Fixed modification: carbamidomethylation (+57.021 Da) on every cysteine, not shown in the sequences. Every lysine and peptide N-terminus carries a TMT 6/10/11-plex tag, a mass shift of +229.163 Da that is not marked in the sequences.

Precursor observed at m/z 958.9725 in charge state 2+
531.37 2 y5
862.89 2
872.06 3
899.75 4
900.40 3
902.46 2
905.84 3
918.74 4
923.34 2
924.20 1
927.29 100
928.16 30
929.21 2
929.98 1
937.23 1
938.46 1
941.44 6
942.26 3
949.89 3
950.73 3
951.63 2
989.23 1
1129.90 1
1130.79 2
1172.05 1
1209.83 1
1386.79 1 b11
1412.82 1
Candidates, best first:
* M[+15.9949]GATFNVYGAEGGIER, 90%
Calculated monoisotopic mass: 1915.9301 Da; Mass error: +0.2 ppm; Intensity explained: 2%; Bond coverage: 1 of 15; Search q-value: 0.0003

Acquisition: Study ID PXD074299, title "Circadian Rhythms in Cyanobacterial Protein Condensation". The origin of the sample is Synechococcus elongatus PCC 7942 = FACHB-805. Experimental condition: strain: PCC 7942; time: dawn; extract: insoluble pellet fraction. Protease used: trypsin. The mass spectrometer used was Orbitrap Fusion Lumos, with CID as the fragmentation method. Fragments were measured at unit resolution, so match them within 0.5 m/z.